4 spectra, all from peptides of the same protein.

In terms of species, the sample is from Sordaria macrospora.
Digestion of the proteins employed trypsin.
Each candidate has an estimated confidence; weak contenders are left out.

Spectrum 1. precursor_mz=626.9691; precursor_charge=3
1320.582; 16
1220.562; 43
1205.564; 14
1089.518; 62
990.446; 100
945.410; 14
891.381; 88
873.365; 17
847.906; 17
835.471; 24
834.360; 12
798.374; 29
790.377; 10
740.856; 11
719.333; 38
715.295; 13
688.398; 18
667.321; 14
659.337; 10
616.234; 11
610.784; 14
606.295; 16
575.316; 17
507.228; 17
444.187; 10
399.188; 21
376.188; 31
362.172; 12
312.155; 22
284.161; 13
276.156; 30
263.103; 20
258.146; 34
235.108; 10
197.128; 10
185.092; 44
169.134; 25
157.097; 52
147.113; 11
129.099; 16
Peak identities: {"y1": 147.113, "a2": 157.097, "int PV-CO": 169.134, "b2": 185.092, "int PV": 197.128, "int DF-CO": 235.108, "y2-H2O": 258.146, "int DF": 263.103, "y2": 276.156, "b3": 284.161, "int PVD": 312.155, "int VDF": 362.172, "int DFL": 376.188, "b4": 399.188, "int DGRD": 444.187, "int DFLM": 507.228, "y11++": 610.784, "b6": 659.337, "y12++": 667.321, "y6": 719.333, "y13++": 740.856, "b7": 790.377, "y14++": 798.374, "y7": 834.360, "y15++": 847.906, "y8-H2O": 873.365, "y8": 891.381, "y9": 990.446, "y10": 1089.518, "y11": 1220.562}
Peptide call: SPVDFLMVVGDGRDDEK
Estimated probability: 0.99
Alternative assignments: none

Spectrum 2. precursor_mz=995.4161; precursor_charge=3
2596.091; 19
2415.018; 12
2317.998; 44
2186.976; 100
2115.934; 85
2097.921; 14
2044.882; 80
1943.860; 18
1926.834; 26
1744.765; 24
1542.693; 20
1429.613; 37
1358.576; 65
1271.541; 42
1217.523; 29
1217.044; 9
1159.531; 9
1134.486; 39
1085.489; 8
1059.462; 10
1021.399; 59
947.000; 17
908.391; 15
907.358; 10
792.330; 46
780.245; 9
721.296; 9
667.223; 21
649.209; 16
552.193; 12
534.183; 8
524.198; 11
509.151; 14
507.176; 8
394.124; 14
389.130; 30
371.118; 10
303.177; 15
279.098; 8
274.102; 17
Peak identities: {"b3": 274.102, "int DY": 279.098, "y2": 303.177, "b4-H2O": 371.118, "b4": 389.130, "int DDY": 394.124, "int DDYD": 509.151, "a5": 524.198, "b5-H2O": 534.183, "b5": 552.193, "b6-H2O": 649.209, "b6": 667.223, "y5": 721.296, "b7-H2O": 780.245, "y6": 792.330, "y7": 907.358, "y16++": 908.391, "y8": 1021.399, "y20-NH3++": 1085.489, "y9": 1134.486, "y10": 1271.541, "y11": 1358.576, "y12": 1429.613, "y13": 1542.693, "y15": 1744.765, "y17-NH3": 1926.834, "y17": 1943.860, "y18": 2044.882, "y19-H2O": 2097.921, "y19": 2115.934, "y20": 2186.976, "y21": 2317.998, "y22-H2O": 2415.018, "y23": 2596.091}
Peptide call: SADDYDMAATQASDLASHINDAC[Carbamidomethyl]EEQR
Estimated probability: 0.99
Alternative assignments: none

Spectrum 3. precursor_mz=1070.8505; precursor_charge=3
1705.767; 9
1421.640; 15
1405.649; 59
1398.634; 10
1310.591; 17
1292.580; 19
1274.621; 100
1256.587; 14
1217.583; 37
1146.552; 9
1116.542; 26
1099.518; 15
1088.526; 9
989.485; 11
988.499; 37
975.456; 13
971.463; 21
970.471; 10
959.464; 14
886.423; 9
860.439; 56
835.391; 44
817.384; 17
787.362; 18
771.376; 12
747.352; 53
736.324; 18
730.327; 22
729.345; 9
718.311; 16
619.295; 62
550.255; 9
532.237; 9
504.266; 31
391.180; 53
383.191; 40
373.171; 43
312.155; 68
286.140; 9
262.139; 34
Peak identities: {"y2": 262.139, "b3": 286.140, "int PVD": 312.155, "y3-H2O": 373.171, "int PVDA": 383.191, "y3": 391.180, "y4": 504.266, "b5-H2O": 532.237, "b5": 550.255, "y5": 619.295, "b6-H2O": 718.311, "y6-H2O": 729.345, "y6-NH3": 730.327, "b6": 736.324, "y6": 747.352, "b7-H2O": 817.384, "b7": 835.391, "y7": 860.439, "y8-H2O": 970.471, "y8-NH3": 971.463, "b9-H2O": 975.456, "y8": 988.499, "b10-H2O": 1088.526, "y9-NH3": 1099.518, "y9": 1116.542, "y10": 1217.583, "y11": 1274.621, "b12-H2O": 1292.580, "b12": 1310.591, "y12": 1405.649}
Peptide call: LGDYTWVGTLGM[Oxidation]PVDALMGTQQLQDIEDK
Estimated probability: 0.95
Alternative assignments: none

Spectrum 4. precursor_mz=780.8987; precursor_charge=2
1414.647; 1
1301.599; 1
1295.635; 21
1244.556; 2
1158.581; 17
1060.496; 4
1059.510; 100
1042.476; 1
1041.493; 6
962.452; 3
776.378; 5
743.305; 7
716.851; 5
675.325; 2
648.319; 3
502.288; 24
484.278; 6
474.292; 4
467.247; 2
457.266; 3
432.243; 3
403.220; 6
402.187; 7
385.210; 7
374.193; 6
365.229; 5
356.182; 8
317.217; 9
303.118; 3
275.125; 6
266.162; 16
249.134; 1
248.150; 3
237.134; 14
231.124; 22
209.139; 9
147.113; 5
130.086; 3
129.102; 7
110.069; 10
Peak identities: {"immonium H": 110.069, "y1-H2O": 129.102, "y1-NH3": 130.086, "y1": 147.113, "int HV-CO": 209.139, "int HV": 237.134, "b2-H2O": 248.150, "b2-NH3": 249.134, "b2": 266.162, "int HH": 275.125, "y3": 317.217, "int HHV": 374.193, "b3-H2O": 385.210, "b3": 403.220, "y4": 432.243, "a4": 474.292, "b4-H2O": 484.278, "b4": 502.288, "y11++": 648.319, "y6": 675.325, "y12++": 716.851, "y7": 776.378, "y8": 962.452, "y9-H2O": 1041.493, "y9-NH3": 1042.476, "y9": 1059.510, "y10": 1158.581, "y11": 1295.635, "b11": 1301.599}
Peptide call: KHHVPWTNEDGLK
Estimated probability: 0.99
Alternative assignments: none

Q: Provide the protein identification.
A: Uncharacterized protein (SMACR_01474, A0A8S8ZUC3).

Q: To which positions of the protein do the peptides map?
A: KHHVPWTNEDGLK (66-78), LGDYTWVGTLGMPVDALMGTQQLQDIEDK (187-215), SADDYDMAATQASDLASHINDACEEQR (774-800), SPVDFLMVVGDGRDDEK (842-858).

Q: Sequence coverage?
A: Residues covered: 86; residues in the protein: 911; coverage: 9%.